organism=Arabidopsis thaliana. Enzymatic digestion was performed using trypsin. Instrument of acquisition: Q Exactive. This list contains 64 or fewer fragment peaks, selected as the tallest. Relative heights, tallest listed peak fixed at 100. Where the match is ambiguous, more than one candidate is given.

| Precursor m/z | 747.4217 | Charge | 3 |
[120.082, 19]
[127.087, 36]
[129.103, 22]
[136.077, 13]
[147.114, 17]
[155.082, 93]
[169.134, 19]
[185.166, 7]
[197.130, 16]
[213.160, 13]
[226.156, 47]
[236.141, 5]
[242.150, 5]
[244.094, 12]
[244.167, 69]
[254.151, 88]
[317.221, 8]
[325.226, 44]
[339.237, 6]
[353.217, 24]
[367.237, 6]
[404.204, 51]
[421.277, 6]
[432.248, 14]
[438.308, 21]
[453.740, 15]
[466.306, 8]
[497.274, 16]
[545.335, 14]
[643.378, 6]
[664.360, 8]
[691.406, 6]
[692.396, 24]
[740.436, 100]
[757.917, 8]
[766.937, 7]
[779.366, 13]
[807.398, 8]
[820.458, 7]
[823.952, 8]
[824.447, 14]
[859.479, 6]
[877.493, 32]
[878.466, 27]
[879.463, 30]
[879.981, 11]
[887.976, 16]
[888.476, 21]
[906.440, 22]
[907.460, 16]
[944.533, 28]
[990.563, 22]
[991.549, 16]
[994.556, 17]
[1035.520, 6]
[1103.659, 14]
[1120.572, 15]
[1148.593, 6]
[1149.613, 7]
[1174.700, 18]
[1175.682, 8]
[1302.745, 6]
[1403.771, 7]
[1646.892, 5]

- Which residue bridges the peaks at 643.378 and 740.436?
  Here the gap is 97.058, a match for proline (P) with its residue mass of 97.053.

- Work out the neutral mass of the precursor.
  The value is 2239.243 Da, the product of (m/z − 1.00728) and 3.

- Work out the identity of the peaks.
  {"a2": 127.087, "y1-H2O": 129.103, "y1": 147.114, "b2": 155.082, "internal-PV-CO": 169.134, "internal-VL-CO": 185.166, "internal-PV": 197.130, "internal-VL": 213.160, "a3": 226.156, "b3-H2O": 236.141, "internal-LQ": 242.150, "internal-QD": 244.094, "y2": 244.167, "b3": 254.151, "a4": 325.226, "b4": 353.217, "a5": 438.308, "b5": 466.306, "internal-PQTGL": 497.274, "y6": 643.378, "y7": 740.436, "y14-NH3²⁺": 757.917, "y15²⁺": 823.952, "y15²⁺+i": 824.447, "y8-H2O": 859.479, "y8": 877.493, "y16-NH3²⁺": 879.463, "y16²⁺": 887.976, "y16²⁺+i": 888.476, "y17²⁺": 944.533, "y9": 990.563, "y10": 1103.659, "b11-NH3": 1120.572, "y11": 1174.700, "y12": 1302.745, "y15": 1646.892}

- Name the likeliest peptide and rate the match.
  GPVVLQDQTQALLHPQTGLPK - 0.99

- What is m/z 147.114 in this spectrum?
  The peak at m/z 147.114 is assigned to y1, which represents the last residue (K), charge 1+.